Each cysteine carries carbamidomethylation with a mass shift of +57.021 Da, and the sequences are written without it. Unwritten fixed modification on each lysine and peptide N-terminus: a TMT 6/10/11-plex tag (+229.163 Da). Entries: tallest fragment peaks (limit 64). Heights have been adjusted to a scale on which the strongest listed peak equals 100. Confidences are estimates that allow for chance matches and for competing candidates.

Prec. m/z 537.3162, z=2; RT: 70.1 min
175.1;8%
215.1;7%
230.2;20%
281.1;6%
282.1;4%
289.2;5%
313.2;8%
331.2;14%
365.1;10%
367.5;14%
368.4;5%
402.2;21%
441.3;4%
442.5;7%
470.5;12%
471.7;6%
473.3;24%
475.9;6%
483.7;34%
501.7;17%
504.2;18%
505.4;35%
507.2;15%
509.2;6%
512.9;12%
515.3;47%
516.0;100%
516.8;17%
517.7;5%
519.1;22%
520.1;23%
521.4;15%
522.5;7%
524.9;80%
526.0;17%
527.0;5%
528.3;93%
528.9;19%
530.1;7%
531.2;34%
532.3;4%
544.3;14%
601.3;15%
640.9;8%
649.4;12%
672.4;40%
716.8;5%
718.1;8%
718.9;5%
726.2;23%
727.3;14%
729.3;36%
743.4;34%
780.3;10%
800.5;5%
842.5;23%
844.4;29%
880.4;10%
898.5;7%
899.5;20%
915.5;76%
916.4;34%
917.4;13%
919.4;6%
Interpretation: TAAAQGIGR, probability 0.99
Matched intensity: 28% | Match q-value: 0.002 | Protein: Dehydrogenase/reductase SDR family member 6 (Bdh2, D4A1J4) | Protein positions: 12-20 | Organism: Rattus norvegicus | Precursor neutral mass: 1072.618 Da | Peptide ends: one end was not made by the enzyme | Stretches of unproven order: Q5-G6
Annotation: [(175.1, "y1+"), (601.3, "y6+"), (672.4, "y7+"), (743.4, "y8+"), (331.2, "b1+"), (473.3, "b3+"), (544.3, "b4+"), (729.3, "b6+"), (842.5, "b7+"), (899.5, "b8+"), (215.1, "y2-NH3+"), (402.2, "b2+ or y4+"), (528.3, "precursor-H2O++")]

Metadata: The analysed material came from Rattus norvegicus. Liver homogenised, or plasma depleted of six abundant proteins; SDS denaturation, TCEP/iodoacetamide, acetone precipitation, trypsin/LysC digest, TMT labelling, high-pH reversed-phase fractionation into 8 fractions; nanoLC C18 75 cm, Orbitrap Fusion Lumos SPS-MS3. The sample: strain: Han Wistar (RjHan:WI); time: 12 weeks on diet; diet: CDAA and CSAA animals mixed in one TMT plex. Proteolysis: trypsin. Spectra were recorded on Orbitrap Fusion Lumos using CID fragmentation. Fragment m/z values are accurate only to about 0.5.